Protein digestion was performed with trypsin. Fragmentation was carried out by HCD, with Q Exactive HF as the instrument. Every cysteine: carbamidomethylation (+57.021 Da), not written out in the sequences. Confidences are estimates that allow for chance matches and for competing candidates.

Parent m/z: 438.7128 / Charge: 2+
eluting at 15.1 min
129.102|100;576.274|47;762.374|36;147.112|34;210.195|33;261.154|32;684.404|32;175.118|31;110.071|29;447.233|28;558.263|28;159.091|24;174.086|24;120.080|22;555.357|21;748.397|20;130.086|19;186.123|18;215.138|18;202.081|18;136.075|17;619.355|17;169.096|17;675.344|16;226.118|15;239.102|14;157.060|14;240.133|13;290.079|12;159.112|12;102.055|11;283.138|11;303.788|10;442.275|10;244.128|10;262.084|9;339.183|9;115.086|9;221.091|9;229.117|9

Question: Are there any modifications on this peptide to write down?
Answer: Nope.

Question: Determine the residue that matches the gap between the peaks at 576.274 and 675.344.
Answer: The difference is 99.070, which corresponds to valine (V), residue mass 99.068.

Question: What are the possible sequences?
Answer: NSVEWNK
Est. probability: 99%

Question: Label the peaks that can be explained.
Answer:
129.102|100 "y1-H2O+";576.274|47 "y4+";762.374|36 "y6+";147.112|34 "y1+";210.195|33 "?";261.154|32 "y2+";684.404|32 "?";175.118|31 "?";110.071|29 "?";447.233|28 "y3+";558.263|28 "y4-H2O+";159.091|24 "imm. W";174.086|24 "a2+";120.080|22 "?";555.357|21 "?";748.397|20 "?";130.086|19 "y1-NH3+";186.123|18 "?";215.138|18 "?";202.081|18 "b2+";136.075|17 "?";619.355|17 "?";169.096|17 "?";675.344|16 "y5+";226.118|15 "?";239.102|14 "?";157.060|14 "?";240.133|13 "?";290.079|12 "?";159.112|12 "?";102.055|11 "imm. E";283.138|11 "b3-H2O+";303.788|10 "?";442.275|10 "?";244.128|10 "y2-NH3+";262.084|9 "?";339.183|9 "?";115.086|9 "?";221.091|9 "?";229.117|9 "?"

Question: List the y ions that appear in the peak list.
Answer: y1, y2, y3, y4, y5 and y6.

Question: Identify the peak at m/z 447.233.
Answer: m/z 447.233: y3+, the last 3 residues (WNK), charge 1+.

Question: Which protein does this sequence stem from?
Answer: Uncharacterized protein LOC116291117 (LOC116291117, A0A6P8HCD2, Actinia tenebrosa), residues 219 to 225.